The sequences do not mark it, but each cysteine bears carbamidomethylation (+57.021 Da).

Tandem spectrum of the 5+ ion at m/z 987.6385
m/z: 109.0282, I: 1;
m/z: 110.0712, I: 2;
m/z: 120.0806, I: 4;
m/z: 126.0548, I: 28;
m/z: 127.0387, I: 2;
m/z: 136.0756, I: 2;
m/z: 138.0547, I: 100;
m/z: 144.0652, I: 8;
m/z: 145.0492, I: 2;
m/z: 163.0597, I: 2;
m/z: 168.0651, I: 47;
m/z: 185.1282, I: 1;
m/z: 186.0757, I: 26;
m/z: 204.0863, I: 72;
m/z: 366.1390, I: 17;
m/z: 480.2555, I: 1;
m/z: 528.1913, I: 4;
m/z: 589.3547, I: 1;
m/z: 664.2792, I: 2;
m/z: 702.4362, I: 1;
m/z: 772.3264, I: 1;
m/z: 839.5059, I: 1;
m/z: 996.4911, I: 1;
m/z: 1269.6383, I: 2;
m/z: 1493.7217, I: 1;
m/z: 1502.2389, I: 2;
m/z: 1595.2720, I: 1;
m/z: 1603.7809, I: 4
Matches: unknown

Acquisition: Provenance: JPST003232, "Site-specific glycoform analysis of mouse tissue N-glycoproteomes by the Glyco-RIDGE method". The biological source of the sample is Mus musculus. Recorded for this sample: material: spleen. Digestion protease: trypsin. Spectra were acquired on LTQ Orbitrap Velos.